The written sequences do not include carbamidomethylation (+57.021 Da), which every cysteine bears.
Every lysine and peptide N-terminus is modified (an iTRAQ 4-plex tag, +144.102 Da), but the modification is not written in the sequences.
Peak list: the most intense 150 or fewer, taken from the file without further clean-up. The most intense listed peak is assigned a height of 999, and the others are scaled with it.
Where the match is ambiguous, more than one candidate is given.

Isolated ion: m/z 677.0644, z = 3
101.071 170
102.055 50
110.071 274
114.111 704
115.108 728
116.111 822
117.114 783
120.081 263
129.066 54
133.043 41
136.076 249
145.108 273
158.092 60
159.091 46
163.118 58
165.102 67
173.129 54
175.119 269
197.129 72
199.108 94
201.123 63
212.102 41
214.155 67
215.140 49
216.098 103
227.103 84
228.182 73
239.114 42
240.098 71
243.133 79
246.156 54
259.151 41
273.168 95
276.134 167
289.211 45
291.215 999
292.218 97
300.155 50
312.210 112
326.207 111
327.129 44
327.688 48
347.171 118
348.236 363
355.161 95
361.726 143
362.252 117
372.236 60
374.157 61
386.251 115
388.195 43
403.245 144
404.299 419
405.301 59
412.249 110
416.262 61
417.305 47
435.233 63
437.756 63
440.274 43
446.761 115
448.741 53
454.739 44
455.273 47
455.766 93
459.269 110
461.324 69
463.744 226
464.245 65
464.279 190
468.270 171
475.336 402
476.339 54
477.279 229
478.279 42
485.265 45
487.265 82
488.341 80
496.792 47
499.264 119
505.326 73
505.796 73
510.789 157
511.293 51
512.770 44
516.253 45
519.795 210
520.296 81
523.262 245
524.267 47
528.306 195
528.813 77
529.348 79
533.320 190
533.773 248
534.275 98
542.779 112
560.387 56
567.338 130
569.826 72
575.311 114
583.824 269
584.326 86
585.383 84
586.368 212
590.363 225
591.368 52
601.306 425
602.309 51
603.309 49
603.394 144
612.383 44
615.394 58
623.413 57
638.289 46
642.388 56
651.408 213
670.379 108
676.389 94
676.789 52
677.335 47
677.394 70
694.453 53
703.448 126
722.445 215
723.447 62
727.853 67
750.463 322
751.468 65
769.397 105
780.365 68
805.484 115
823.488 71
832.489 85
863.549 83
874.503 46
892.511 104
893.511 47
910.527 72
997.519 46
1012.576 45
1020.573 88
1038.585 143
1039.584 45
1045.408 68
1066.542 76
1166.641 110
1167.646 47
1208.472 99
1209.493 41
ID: KAYATSQQIFQAIK
Confidence: 99%
Next best: none
PTMs: only the fixed ones; Calculated monoisotopic mass: 2028.1733 Da; Mass error: -1.0 ppm; Cleavages seen: 13 of 13; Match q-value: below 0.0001; Protein: MICOS complex subunit Mic27 (Apool, Q78IK4); Position in protein: 167-180; Organism: Mus musculus
Peak labels:
y(1)+	291.215
y(2)+	404.299
y(3)+	475.336
y(4)+	603.394
y(5)+	750.463
y(6)+	863.549
b(1)+	417.305
b(2)+	488.341
b(3)+	651.408
b(3)++	326.207
b(4)+	722.445
b(4)++	361.726
b(5)+	823.488
b(5)++	412.249
b(6)+	910.527
b(6)++	455.766
b(7)+	1038.585
b(7)++	519.795
b(8)+	1166.641
b(8)++	583.824
y(4)-H2O+	585.383
y(4)-NH3+	586.368
b(5)-H2O+	805.484
b(5)-H2O++	403.245
b(6)-H2O+	892.511
b(6)-H2O++	446.761
b(7)-H2O+	1020.573
b(7)-H2O++	510.789
b(8)-NH3++	575.311
a(3)+	623.413
a(4)+	694.453
int. SQ	216.098
int. FQ	276.134
int. FQA	347.171
Q immonium	101.071
F immonium	120.081
Y immonium	136.076
whole tag	145.108
reporter ion	114.111
reporter ion	115.108
reporter ion	116.111
reporter ion	117.114
y(1)+ 13C	292.218
y(2)+ 13C	405.301
y(3)+ 13C	476.339
b(7)-H2O++ 13C	511.293
b(7)++ 13C	520.296
b(8)++ 13C	584.326
b(4)+ 13C	723.447
y(5)+ 13C	751.468
b(6)-H2O+ 13C	893.511
b(7)+ 13C	1039.584
b(8)+ 13C	1167.646

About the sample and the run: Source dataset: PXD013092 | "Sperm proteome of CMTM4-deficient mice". Source species: Mus musculus. Conditions of this sample: material: sperm; itraq mix: Cmtm4 knockout and wild type. Protease used: trypsin. The experiment used Q Exactive as its mass spectrometer.